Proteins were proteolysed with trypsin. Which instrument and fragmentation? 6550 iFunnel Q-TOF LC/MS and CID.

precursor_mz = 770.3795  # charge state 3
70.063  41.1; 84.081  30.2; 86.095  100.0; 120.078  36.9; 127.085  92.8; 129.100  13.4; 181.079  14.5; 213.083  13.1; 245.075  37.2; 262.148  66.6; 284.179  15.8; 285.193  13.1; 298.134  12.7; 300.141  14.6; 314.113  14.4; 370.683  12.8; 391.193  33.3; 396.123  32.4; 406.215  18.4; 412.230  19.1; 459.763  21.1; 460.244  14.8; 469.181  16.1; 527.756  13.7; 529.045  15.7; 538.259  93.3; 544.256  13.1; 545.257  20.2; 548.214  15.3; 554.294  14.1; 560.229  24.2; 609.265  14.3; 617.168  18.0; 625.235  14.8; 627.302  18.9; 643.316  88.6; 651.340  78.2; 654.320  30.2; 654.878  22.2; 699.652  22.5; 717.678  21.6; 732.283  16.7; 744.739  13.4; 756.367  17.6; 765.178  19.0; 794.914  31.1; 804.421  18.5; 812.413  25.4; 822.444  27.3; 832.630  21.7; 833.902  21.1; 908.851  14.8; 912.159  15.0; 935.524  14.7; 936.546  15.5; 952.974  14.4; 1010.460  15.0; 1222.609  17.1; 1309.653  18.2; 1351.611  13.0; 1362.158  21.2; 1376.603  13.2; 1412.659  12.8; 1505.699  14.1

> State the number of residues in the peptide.
20 amino acid residues.

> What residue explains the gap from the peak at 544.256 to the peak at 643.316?
The spacing comes out at 99.060. That corresponds to valine (V), residue mass 99.068.

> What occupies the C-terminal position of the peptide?
R (arginine).

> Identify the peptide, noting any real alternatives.
NPFGQVPAFEDGDLK(+43.01)LFESR (90%)

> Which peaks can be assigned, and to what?
70.063: imm(P), 86.095: imm(L/I), 120.078: imm(F), 245.075: int ED, 262.148: y2, 285.193: int LK(+43.01), 391.193: y3, 538.259: y4, 544.256: b5, 554.294: y9(2+), 560.229: int PAFED, 643.316: b6, 651.340: y5, 804.421: y6-H2O, 822.444: y6, 833.902: y14(2+), 935.524: y7, 1222.609: y10